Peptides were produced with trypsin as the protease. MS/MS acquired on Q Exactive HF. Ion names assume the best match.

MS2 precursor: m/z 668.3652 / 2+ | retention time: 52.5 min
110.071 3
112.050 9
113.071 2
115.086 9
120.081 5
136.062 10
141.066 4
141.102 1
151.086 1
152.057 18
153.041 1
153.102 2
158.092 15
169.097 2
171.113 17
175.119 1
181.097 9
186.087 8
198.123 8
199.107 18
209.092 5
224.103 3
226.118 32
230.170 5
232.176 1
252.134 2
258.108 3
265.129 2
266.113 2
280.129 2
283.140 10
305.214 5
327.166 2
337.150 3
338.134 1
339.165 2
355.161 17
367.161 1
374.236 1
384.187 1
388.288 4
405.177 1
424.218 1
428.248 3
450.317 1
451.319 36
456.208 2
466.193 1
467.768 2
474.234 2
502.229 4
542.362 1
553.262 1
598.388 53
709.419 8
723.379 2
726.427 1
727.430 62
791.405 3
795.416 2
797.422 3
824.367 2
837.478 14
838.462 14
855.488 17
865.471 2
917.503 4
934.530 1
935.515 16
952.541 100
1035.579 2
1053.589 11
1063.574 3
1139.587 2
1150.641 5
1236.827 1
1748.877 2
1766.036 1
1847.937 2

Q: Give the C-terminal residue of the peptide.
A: Lysine, K.

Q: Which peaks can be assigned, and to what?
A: y1 451.319, y2 598.388, y3 727.430, y4 855.488, y4^2+ 428.248, y5 952.541, y6 1053.589, y7 1150.641, b2 186.087, b3 283.140, b4 384.187, y3-H2O 709.419, y4-H2O 837.478, y4-NH3 838.462, y5-H2O 934.530, y5-NH3 935.515, y5-H2O^2+ 467.768, y6-H2O 1035.579, b3-H2O 265.129, b3-NH3 266.113, b4-NH3 367.161, a2 158.092, internal AP-CO 141.102, internal AP 169.097, internal PT-CO 171.113, internal PT-H2O 181.097, internal PQ-CO 198.123, internal PT 199.107, internal PQ 226.118, internal QE 258.108, internal TPQ 327.166, internal PQE-H2O 337.150, internal PQE 355.161, internal QEF 405.177, internal PTPQ 424.218, internal TPQE 456.208, internal PQEF 502.229, internal PTPQE 553.262, F immonium 120.081, whole tag 305.214

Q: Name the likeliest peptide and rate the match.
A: NAPTPQEFK[TMTpro] (almost certain, 99%)

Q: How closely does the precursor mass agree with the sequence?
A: The calculated value is m/z 668.3650, and the resulting error is +0.3 ppm.

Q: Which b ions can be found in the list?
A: b2, b3 and b4.

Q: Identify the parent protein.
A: Neural cell adhesion molecule 1 (Ncam1, P13596), residues 122 to 130.